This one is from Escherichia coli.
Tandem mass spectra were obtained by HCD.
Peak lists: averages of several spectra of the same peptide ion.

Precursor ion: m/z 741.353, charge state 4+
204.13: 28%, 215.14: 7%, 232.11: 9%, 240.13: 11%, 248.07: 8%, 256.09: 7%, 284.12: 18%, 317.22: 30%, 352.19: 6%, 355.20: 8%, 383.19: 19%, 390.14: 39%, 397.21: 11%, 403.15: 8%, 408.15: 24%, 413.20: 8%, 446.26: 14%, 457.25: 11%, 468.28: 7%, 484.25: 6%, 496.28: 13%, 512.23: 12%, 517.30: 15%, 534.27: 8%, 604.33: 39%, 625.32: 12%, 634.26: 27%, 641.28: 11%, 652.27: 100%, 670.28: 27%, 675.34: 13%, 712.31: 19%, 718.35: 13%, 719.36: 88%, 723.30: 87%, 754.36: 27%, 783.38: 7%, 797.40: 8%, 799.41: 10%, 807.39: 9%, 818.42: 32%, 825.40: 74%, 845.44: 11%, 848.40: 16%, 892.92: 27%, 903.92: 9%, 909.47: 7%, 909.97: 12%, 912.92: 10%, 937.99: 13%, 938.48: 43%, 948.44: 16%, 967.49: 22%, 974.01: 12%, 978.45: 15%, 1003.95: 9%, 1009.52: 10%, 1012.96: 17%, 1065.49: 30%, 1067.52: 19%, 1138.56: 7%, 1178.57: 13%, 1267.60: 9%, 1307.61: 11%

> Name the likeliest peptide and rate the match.
LPDAVEEAIEAEMEKEISC(+57.02)VDSAELGK (near certain)

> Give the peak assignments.
y2	204.13
int. SC(+57.02)	248.07
int. PDA	284.12
y3	317.22
int. PDAV	383.19
b4	397.21
int. DSAE	403.15
y4	446.26
a5	468.28
b5	496.28
int. PDAVE	512.23
y5	517.30
y6	604.33
b6	625.32
int. PDAVEE	641.28
y13++	718.35
y7	719.36
b7	754.36
a8	797.40
b8-H2O	807.39
y8	818.42
b8	825.40
y15++	848.40
b16++	892.92
y16-H2O++	903.92
y16++	912.92
b9	938.48
y17++	948.44
y9	978.45
y18-H2O++	1003.95
y18++	1012.96
y10	1065.49
b10	1067.52
b11	1138.56
y11	1178.57
b12	1267.60
y12	1307.61

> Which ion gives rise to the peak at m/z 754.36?
m/z 754.36 is due to b7, that is, the first 7 residues (LPDAVEE), charge 1+.

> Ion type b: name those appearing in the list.
b4, b5, b6, b7, b8, b9, b10, b11, b12 and b16.

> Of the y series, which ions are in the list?
y2, y3, y4, y5, y6, y7, y8, y9, y10, y11, y12, y13, y15, y16, y17 and y18.